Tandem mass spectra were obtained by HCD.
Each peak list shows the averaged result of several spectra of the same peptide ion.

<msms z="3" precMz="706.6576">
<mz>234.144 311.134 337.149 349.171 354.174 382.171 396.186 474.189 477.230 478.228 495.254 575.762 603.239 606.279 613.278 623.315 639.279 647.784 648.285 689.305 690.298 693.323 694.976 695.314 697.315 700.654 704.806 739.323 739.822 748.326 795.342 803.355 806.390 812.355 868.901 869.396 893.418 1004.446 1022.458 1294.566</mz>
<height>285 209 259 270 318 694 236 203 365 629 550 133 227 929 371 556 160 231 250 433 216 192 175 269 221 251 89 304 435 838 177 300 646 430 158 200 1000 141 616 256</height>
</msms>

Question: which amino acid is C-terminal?
Lysine, K.

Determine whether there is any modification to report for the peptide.
Yes, as follows: dehydration on D2.

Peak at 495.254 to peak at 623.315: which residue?
For a gap of 128.061, the match is glutamine (Q), with residue mass 128.059.

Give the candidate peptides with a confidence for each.
VD[Dehydrated]NALQSGNSQESVTEQDSK - firm, 99%

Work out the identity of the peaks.
y2 234.144, b3 311.134, y3 349.171, a4 354.174, b4 382.171, internal D[Dehydrated]NAL 396.186, internal TEQD 474.189, y4 477.230, b5-NH3 478.228, b5 495.254, y10²⁺ 575.762, b6 623.315, y6-H2O 689.305, y6-NH3 690.298, b7-NH3 693.323, prec-H2O³⁺ 700.654, y13²⁺ 704.806, y14-H2O²⁺ 739.323, y14-NH3²⁺ 739.822, y14²⁺ 748.326, y15-H2O²⁺ 803.355, y7 806.390, y15²⁺ 812.355, y16²⁺ 868.901, y16²⁺ iso1 869.396, y8 893.418, y9-H2O 1004.446, y9 1022.458, b13-H2O 1294.566

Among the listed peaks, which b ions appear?
b3, b4, b5 and b6.

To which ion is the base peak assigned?
Ion: y8. m/z: 893.418. Corresponds to the last 8 residues (SVTEQDSK), charge 1+.